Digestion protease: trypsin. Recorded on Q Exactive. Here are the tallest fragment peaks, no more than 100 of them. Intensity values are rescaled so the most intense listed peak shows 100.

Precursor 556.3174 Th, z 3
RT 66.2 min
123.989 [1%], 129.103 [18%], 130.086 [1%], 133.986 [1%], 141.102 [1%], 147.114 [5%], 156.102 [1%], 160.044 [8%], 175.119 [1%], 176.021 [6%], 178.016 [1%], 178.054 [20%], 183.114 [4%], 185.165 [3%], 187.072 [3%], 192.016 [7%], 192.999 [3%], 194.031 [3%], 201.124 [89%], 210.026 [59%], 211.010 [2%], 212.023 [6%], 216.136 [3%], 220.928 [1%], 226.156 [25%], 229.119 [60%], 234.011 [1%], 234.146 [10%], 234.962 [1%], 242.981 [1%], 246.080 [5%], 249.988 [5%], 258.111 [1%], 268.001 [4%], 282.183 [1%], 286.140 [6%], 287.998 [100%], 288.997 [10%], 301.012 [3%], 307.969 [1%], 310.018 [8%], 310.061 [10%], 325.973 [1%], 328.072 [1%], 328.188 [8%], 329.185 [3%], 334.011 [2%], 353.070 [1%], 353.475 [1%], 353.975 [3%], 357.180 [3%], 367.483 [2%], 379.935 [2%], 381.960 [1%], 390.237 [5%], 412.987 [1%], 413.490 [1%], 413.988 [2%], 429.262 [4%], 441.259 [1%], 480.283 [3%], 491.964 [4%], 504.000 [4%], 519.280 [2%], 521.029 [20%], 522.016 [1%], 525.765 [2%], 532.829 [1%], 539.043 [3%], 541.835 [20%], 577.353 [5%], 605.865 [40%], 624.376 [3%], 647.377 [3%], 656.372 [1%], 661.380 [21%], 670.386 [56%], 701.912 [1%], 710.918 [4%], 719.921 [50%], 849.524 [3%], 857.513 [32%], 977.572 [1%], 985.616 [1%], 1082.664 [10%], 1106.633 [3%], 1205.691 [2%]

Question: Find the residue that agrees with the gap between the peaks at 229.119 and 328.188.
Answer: Spacing 99.069 -> valine (V), residue mass 99.068.

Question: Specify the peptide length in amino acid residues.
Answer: The peptide is 16 residues long.

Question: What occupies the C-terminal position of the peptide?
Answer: Lysine (K)

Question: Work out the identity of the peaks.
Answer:
147.114 y1 +K
234.146 y2 +S
390.237 y4 +GV
519.280 y5 +E
647.377 y6 +K
857.513 y8 +PI
429.262 y8++
985.616 y9 +K
1082.664 y10 +P
541.835 y10++
577.353 y11++ +A
605.865 y12++ +G
670.386 y13++ +E
719.921 y14++ +V
480.283 y14+++
229.119 b2 +DL
328.188 b3 +V
129.103 y1-H2O
130.086 y1-NH3
216.136 y2-H2O
532.829 y10-H2O++
661.380 y13-H2O++
710.918 y14-H2O++
201.124 a2
187.072 int(EG)
226.156 int(PK)
258.111 int(EGA)
286.140 int(VEG)
357.180 int(VEGA)
624.376 int(PIKEGV)

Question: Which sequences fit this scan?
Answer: DLVEGAPKPIKEGVSK [almost certain, 99%]